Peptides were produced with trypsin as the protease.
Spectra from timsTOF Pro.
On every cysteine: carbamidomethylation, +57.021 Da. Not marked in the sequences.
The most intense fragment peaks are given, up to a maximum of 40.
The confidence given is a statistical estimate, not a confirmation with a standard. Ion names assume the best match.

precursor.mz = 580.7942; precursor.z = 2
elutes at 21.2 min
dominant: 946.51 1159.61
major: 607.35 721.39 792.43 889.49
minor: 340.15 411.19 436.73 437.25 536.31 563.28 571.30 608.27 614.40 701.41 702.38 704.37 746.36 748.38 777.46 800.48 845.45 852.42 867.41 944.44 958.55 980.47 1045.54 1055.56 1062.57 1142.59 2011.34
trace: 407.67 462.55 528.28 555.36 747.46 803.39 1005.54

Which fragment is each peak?
y3 at 437.25; y4 at 536.31; y5 at 607.35; y6 at 721.39; y7 at 792.43; y9 at 946.51; y6-NH3 at 704.37; y8-NH3++ at 436.73; b7-NH3 at 608.27

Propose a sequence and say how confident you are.
  DVGPANAVYVR, probability 0.90

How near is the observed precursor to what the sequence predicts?
Referenced to the computed m/z of 580.8066, the error is -21.3 ppm.

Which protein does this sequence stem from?
Uncharacterized protein (PDIGIT_LOCUS10659, A0A9W4UJW8), residues 39 to 49.